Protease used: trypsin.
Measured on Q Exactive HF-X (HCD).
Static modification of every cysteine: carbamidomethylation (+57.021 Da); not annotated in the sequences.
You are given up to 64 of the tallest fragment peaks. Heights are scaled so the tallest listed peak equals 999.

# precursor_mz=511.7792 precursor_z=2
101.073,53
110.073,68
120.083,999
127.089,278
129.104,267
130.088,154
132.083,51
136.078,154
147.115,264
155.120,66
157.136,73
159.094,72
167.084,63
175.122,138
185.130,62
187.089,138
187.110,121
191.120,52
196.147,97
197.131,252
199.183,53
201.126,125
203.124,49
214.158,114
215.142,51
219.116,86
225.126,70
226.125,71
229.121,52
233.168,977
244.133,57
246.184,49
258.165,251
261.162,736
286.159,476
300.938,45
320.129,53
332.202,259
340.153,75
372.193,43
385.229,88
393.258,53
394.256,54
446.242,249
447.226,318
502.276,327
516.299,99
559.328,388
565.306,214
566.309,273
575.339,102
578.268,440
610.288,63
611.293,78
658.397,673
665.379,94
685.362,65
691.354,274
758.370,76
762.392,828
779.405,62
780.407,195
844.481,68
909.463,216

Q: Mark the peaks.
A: 147.12 = y1, 447.23 = y4, 578.27 = y5, 691.35 = y6, 909.46 = y8, 261.16 = b2, 332.20 = b3, 762.39 = b7, 129.10 = y1-H2O, 130.09 = y1-NH3, 244.13 = y2-NH3, 372.19 = y3-H2O, 233.17 = a2, 157.14 = int(AL-CO), 185.13 = int(AL), 191.12 = int(FA-CO), 219.12 = int(FA), 120.08 = F immonium

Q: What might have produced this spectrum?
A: LFALMGENK
Estimated confidence: 0.99

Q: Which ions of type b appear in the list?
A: b2, b3 and b7.